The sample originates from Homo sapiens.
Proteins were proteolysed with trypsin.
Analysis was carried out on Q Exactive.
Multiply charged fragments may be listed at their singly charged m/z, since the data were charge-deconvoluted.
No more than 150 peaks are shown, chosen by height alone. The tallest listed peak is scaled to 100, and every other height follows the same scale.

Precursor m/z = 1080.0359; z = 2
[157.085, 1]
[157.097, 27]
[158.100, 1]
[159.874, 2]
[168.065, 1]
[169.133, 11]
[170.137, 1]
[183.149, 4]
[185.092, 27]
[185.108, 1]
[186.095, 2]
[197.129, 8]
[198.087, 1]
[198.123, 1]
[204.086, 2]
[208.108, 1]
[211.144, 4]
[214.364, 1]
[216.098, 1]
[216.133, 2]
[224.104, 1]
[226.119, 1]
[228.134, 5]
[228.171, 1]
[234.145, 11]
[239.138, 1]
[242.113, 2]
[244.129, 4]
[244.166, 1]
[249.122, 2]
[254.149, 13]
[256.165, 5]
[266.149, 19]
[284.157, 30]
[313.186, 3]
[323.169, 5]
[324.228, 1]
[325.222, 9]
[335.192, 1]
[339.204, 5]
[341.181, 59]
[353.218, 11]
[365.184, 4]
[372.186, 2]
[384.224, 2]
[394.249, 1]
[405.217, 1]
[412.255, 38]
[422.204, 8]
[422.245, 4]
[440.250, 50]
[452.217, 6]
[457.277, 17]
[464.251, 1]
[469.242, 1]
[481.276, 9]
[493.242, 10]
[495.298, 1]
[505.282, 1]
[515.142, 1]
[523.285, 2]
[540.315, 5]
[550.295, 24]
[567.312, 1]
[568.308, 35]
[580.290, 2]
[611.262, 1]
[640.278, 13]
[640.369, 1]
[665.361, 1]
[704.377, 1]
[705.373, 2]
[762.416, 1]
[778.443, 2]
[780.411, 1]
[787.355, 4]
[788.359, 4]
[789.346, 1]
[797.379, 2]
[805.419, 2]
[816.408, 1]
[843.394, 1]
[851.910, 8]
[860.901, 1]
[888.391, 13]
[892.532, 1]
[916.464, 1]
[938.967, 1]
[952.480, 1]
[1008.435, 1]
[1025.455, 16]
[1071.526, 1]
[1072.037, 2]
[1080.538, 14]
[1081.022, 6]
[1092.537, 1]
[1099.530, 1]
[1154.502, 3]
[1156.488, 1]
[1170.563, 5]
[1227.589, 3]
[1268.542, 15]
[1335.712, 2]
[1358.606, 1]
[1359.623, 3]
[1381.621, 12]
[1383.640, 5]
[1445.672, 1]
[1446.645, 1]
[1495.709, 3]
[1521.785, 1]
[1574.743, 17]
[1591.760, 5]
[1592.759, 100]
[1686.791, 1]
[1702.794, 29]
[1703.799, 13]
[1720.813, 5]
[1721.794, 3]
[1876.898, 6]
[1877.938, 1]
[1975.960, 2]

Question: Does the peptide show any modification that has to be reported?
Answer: Yes, namely oxidation on M18.

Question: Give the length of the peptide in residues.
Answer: Number of residues: 20.

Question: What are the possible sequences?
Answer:
1. SPVGVQPILNEHTFCVGM[+15.9949]SK [high]

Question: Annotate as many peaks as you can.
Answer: 157.10 -> a2; 158.10 -> a2 isotope; 169.13 -> int PV-CO; 170.14 -> int PV-CO isotope; 183.15 -> int PI-CO; 185.09 -> b2; 186.10 -> b2 isotope; 197.13 -> int PV; 198.12 -> int QP-CO; 211.14 -> int PI; 216.13 -> y2-H2O; 226.12 -> int QP; 228.13 -> int VQ; 234.15 -> y2; 249.12 -> int TF; 254.15 -> int PVG; 256.17 -> a3; 266.15 -> b3-H2O; 284.16 -> b3; 313.19 -> a4; 323.17 -> b4-H2O; 324.23 -> int PIL; 339.20 -> int QPI; 341.18 -> b4; 353.22 -> int PVGV; 384.22 -> int VGVQ; 412.26 -> a5; 440.25 -> b5; 481.28 -> int PVGVQ; 540.32 -> a6; 550.30 -> b6-H2O; 567.31 -> int PILNE; 568.31 -> b6; 640.28 -> y6; 665.36 -> b7; 778.44 -> b8; 888.39 -> y8; 1008.44 -> y9-NH3; 1025.46 -> y9; 1071.53 -> precursor-NH3(2+); 1072.04 -> precursor-NH3(2+) isotope; 1154.50 -> y10; 1268.54 -> y11; 1381.62 -> y12; 1574.74 -> y14-NH3; 1591.76 -> y14; 1702.79 -> y15-NH3; 1703.80 -> y15-NH3 isotope

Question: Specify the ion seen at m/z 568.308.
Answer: m/z 568.308 is due to b6, that is, the first 6 residues (SPVGVQ), charge 1+.

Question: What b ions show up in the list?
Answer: b2, b3, b4, b5, b6, b7 and b8.